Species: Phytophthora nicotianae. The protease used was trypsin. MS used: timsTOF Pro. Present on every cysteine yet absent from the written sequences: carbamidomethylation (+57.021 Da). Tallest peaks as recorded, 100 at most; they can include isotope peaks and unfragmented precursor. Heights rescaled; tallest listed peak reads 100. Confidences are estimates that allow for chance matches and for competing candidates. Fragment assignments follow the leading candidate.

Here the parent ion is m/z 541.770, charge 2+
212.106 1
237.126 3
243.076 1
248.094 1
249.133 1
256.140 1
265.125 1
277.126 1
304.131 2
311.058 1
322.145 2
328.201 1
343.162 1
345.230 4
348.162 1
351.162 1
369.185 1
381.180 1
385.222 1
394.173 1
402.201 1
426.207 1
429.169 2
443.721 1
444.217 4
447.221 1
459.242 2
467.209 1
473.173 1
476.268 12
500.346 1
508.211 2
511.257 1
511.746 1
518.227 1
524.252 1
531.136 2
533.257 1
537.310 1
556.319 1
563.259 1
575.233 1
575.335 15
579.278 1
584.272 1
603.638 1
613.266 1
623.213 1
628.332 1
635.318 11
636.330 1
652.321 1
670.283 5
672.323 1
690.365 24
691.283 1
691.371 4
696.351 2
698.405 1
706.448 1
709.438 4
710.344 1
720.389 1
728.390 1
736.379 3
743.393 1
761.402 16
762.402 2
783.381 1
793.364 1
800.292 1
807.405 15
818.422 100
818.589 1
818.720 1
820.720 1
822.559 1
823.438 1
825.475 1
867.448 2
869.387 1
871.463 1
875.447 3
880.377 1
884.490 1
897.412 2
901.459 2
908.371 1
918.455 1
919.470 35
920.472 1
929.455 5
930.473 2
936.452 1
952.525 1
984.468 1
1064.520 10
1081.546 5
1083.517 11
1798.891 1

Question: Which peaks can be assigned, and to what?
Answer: 818.42 -> y8; 919.47 -> y9; 690.37 -> y6; 761.40 -> y7; 575.34 -> y5; 476.27 -> y4; 691.37 -> y6 M+1; 345.23 -> y3; 237.13 -> a2; 508.21 -> b5; 762.40 -> y7 M+1; 901.46 -> y9-H2O; 459.24 -> y4-NH3; 322.15 -> b3; 304.13 -> b3-H2O; 533.26 -> prec-NH3++; 343.16 -> int(GADV); 328.20 -> y3-NH3; 920.47 -> y9 M+1; 743.39 -> y7-H2O; 265.13 -> b2

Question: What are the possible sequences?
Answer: YTGADVMLGR
Probability correct: 99%
Next best: none

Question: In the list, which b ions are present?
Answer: b2, b3 and b5.

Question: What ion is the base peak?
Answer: At m/z 818.422 the ion is y8, which denotes the last 8 residues (GADVMLGR), charge 1+.

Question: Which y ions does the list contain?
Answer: y3, y4, y5, y6, y7, y8 and y9.

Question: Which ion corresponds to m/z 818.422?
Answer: The m/z 818.422 peak is y8, meaning the last 8 residues (GADVMLGR), charge 1+.